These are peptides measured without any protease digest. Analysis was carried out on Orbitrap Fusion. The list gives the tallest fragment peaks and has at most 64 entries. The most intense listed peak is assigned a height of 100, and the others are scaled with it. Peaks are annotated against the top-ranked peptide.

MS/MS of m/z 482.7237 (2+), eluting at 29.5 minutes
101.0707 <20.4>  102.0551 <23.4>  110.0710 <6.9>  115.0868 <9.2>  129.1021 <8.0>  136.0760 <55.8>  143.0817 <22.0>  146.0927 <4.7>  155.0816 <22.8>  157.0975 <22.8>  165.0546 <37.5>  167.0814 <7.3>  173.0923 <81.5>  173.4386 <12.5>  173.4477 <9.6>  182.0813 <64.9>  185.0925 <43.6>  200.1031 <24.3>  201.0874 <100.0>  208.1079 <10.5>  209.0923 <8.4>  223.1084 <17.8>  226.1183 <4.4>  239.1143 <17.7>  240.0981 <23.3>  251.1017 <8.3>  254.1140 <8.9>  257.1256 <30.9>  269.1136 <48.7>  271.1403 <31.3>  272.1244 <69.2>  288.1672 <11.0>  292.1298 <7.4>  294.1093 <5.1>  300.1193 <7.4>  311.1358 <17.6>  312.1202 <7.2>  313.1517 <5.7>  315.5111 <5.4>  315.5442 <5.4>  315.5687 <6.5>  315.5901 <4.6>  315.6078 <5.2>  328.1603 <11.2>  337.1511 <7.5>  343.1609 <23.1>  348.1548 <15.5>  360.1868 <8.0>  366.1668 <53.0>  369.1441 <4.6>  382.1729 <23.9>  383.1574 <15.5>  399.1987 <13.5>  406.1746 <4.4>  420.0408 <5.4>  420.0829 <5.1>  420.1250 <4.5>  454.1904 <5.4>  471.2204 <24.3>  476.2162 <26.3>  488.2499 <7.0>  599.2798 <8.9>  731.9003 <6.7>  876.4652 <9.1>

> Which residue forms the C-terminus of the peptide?
Tyrosine, symbol Y.

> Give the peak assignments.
{"y1 +Y": 182.0813, "y2 +S": 269.1136, "y3 +P": 366.1668, "b2 +AE": 201.0874, "b3 +A": 272.1244, "b4 +A": 343.1609, "b5 +Q": 471.2204, "b6 +Q": 599.2798, "y2-H2O": 251.1017, "y3-H2O": 348.1548, "y4-H2O": 476.2162, "b3-H2O": 254.1140, "b5-NH3": 454.1904, "a2": 173.0923, "internal-AA-CO": 115.0868, "internal-AA": 143.0817, "internal-PS-CO": 157.0975, "internal-PS-H2O": 167.0814, "internal-PS": 185.0925, "internal-AQ": 200.1031, "internal-QP": 226.1183, "internal-QQ": 257.1256, "internal-AAQ": 271.1403, "internal-QPS": 313.1517, "internal-AQQ": 328.1603, "internal-AAQQ": 399.1987, "immonium Q": 101.0707, "immonium E": 102.0551, "immonium Y": 136.0760}

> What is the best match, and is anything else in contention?
AEAAQQPSY (prob. 0.99)

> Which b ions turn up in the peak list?
b2, b3, b4, b5 and b6.

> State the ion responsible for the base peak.
The peak at m/z 201.0874 is the ion b2, which here means the first 2 residues (AE), charge 1+.

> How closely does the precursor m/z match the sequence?
The m/z calculates to 482.7222, so the error is +3.2 ppm.